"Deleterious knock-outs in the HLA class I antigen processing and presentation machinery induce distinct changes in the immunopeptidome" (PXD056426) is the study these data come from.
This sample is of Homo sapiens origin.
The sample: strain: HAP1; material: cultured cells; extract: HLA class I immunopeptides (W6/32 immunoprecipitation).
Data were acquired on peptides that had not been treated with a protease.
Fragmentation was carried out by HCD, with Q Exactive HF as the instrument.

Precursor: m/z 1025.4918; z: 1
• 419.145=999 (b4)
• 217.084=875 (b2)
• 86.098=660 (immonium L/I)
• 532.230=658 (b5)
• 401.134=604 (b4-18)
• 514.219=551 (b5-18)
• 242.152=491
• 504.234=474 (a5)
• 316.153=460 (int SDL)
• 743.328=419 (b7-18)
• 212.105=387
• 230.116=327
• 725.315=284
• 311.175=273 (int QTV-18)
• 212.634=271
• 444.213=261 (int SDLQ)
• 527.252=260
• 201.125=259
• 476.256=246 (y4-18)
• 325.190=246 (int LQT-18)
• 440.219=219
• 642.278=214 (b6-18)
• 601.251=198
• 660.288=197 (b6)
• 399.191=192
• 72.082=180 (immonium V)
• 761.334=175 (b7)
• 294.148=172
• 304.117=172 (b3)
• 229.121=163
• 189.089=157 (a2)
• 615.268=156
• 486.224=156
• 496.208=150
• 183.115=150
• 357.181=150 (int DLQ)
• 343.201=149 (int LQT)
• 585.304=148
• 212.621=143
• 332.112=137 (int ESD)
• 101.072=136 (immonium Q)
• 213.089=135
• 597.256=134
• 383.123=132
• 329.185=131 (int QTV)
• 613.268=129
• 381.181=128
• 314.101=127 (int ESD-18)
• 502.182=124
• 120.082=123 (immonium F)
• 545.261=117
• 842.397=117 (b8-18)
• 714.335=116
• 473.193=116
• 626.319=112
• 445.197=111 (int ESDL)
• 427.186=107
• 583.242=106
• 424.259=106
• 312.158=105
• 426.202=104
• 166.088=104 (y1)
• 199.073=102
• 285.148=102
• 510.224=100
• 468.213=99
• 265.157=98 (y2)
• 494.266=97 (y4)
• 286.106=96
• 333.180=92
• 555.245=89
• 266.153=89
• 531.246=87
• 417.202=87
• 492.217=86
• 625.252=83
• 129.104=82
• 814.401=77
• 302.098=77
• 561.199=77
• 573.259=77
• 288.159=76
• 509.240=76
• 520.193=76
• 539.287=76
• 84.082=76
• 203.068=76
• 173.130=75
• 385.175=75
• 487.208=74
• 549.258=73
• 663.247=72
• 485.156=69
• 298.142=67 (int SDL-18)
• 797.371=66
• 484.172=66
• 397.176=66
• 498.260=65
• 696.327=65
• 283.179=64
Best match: SESDLQTVF (confidence 99%)
PTMs: none
Error: +12.9 ppm
Bonds covered: 7 of 8
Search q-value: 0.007
Species: Homo sapiens
Measured neutral mass: 1024.485 Da
Stretches of unproven order: S1-E2